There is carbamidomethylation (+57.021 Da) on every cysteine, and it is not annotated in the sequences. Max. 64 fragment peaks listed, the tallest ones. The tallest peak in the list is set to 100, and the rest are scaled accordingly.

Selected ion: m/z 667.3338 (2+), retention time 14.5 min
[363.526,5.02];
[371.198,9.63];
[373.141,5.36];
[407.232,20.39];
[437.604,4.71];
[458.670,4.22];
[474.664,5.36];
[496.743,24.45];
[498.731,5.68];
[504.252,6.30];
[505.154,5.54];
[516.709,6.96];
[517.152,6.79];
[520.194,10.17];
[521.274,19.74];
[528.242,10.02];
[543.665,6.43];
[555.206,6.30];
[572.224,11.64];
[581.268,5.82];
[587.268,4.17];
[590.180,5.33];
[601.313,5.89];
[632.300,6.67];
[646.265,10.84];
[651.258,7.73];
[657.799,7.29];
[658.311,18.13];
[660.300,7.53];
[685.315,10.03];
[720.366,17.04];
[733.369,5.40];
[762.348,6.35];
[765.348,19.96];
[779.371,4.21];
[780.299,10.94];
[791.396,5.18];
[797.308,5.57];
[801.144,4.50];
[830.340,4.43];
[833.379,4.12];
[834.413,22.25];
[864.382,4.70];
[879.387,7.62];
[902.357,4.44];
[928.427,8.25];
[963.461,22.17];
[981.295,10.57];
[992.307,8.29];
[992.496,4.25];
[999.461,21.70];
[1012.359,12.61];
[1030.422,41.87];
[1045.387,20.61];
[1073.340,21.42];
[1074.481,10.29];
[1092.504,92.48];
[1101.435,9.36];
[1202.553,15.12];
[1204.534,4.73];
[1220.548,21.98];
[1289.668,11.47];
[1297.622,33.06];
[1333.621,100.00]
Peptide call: LQEENAQNPYK 0.90
Modifications: none | Molecular formula: C57H88N16O21 | Calculated mass: 1332.6310 Da | Error: +16.5 ppm | Cleavages seen: 8 of 10 | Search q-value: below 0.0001 | Protein match: sucrose-phosphate synthase (Fjoh_3967, A5FCT9) | Protein's organism: Flavobacterium johnsoniae | Order not shown by the fragments: P9-K11
Fragment matches: y(9) at 1092.504; y(7) at 834.413; y(8) at 963.461; y(10) at 1220.548; y(3) at 407.232; y(4) at 521.274; parent-H2O++ at 658.311; y(6) at 720.366; y(10)-H2O at 1202.553; y(9)-H2O at 1074.481; b(6) at 685.315; b(3) at 371.198; y(5)-NH3 at 632.300; y(4)-NH3 at 504.252

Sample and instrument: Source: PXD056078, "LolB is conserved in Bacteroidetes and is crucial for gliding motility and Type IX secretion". The specimen is from Flavobacterium johnsoniae. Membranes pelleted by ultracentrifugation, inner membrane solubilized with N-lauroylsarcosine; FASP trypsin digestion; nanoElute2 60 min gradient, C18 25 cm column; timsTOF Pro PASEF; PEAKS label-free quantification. The sample was digested using trypsin. Data acquired on timsTOF Pro.